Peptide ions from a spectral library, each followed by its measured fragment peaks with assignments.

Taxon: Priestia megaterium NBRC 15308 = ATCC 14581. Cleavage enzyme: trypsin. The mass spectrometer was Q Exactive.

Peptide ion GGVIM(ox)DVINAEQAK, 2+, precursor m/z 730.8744
101.07: 65 immonium Q
120.08: 62
126.13: 56
129.10: 403 y1-H2O
130.06: 236
130.09: 148 y1-NH3
136.08: 239
147.11: 255 y1
159.47: 57
163.24: 72
168.95: 58
169.10: 169
169.13: 80
175.12: 67
180.10: 709
182.09: 130
183.11: 58
185.16: 97
186.09: 166 internal-NA
186.12: 182 a3
193.10: 153
197.13: 65
205.06: 98
214.12: 999 b3
218.15: 245 y2
228.13: 75 internal-IN
240.10: 65
245.01: 62
261.13: 220 internal-IM(ox)
262.09: 127
263.07: 200 internal-M(ox)D
268.16: 78
268.25: 66
298.14: 127
299.21: 113 a4
327.20: 64 b4
328.20: 219 y3-H2O
329.15: 111 internal-AEQ
329.18: 355 y3-NH3
334.14: 94
346.21: 182 y3
358.14: 66
361.15: 180
362.14: 209 internal-M(ox)DV
376.15: 182 internal-IM(ox)D
391.91: 57
410.24: 136 b5-CH4SO
434.83: 61
441.59: 58
457.24: 111 y4-H2O
475.25: 107 y4
523.09: 79
546.29: 242 y5
601.92: 86
643.30: 147 y6-NH3
660.33: 508 y6
683.04: 60
773.41: 692 y7
788.70: 60
872.47: 159 y8
904.73: 62
917.86: 66
987.51: 140 y9
1070.54: 231
Est. probability: 99%

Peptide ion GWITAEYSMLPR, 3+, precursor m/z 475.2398
102.06: 85 immonium E
104.05: 98 immonium M
105.80: 45
116.07: 50
119.26: 41
120.08: 978
126.85: 41
129.10: 409
130.07: 325
130.09: 121
132.08: 476
136.08: 999 immonium Y
140.08: 67
141.10: 44
143.08: 91
145.10: 200 internal-TA-CO
147.11: 61
158.09: 56 y1-NH3
159.09: 255 immonium W
173.09: 176 internal-TA
175.12: 484 y1
185.16: 48
187.09: 231
187.14: 97
191.12: 294
197.13: 65
199.09: 90
212.14: 65
213.09: 89
216.11: 363 a2
219.11: 160
223.34: 81
240.13: 52
244.11: 539 b2
249.16: 75
255.14: 379 y2-NH3
272.17: 415 y2
385.26: 422 y3
390.46: 45
398.54: 50
406.22: 52
411.28: 48
423.70: 52
502.40: 59
516.29: 480 y4
603.33: 339 y5
671.38: 64
685.57: 56
766.38: 102 y6
966.48: 54 y8
1113.03: 56
Est. probability: 99%

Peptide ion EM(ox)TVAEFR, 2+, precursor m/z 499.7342
70.03: 83
70.07: 219
72.08: 591 immonium V
74.06: 56 immonium T
84.04: 276 immonium E-H2O
84.08: 522
86.10: 423
88.04: 36
101.07: 99
102.06: 55 a1
112.05: 111
112.09: 81 immonium R-NH3
116.07: 54
120.08: 88 immonium F
126.09: 587
129.10: 117
130.07: 999
132.08: 68
136.08: 61
139.09: 37
143.12: 100
155.12: 49
157.13: 46
158.09: 101 y1-NH3
159.09: 265
167.08: 135
170.06: 63
173.13: 42
175.12: 425 y1
178.05: 62
185.13: 74
187.09: 41
187.11: 61
190.10: 35
195.08: 103
196.06: 72
211.18: 61
213.09: 45 b2-CH4SO
229.13: 34
232.14: 196
236.04: 34
240.18: 39
258.12: 57
259.07: 105 b2-H2O
271.18: 47
272.17: 47
288.20: 117
306.18: 395
322.19: 223 y2
323.08: 154
342.11: 63
349.19: 34
360.12: 44 b3-H2O
451.23: 43 y3
474.28: 151
522.27: 165 y4
545.32: 213
552.27: 46
591.24: 41
655.37: 77
656.35: 48
665.36: 71
778.32: 49
795.35: 70
Est. probability: 98%

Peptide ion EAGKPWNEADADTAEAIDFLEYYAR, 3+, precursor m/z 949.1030
199.07: 70 internal-DT-H2O
201.09: 170 b2
217.08: 76 internal-DT
226.08: 60 internal-NE-H2O
226.15: 58 internal-KP
229.13: 58 y2-NH3
235.11: 73 internal-YA
243.13: 99 internal-LE
244.09: 121 internal-NE
244.17: 112
246.16: 152 y2
268.17: 70
270.11: 119
272.12: 86 internal-AEA
284.14: 171 internal-PW
293.11: 50 internal-EY
299.14: 43 internal-YY-CO
301.12: 58
302.10: 44 internal-DAD
327.13: 42 internal-YY
355.16: 58
368.19: 80 b4-H2O
369.18: 73 b4-NH3
376.19: 58 internal-IDF
392.19: 65 b7++
398.18: 166 internal-PWN
400.18: 52
409.22: 223 y3
430.24: 54
431.25: 57
456.18: 47 internal-EYY
468.24: 79
505.23: 51 internal-DFLE
527.22: 215 internal-PWNE
572.28: 664 y4
598.26: 122 internal-PWNEA
651.33: 64 b6-H2O
684.30: 72 y5-NH3
696.26: 53
701.32: 452 y5
713.29: 219 internal-PWNEAD
766.37: 47
783.38: 52 b7
784.32: 43
812.49: 49
814.41: 395 y6
899.36: 113
905.49: 145
912.55: 43
913.54: 49
931.50: 60
961.48: 939 y7
1028.56: 53
1059.49: 48
1076.51: 999 y8
1080.47: 125 b10-H2O
1098.50: 56
1140.65: 42
1151.50: 45
1189.59: 489 y9
1260.63: 373 y10
1284.55: 46 b12
1389.67: 209 y11
1460.71: 97 y12
Est. probability: 99%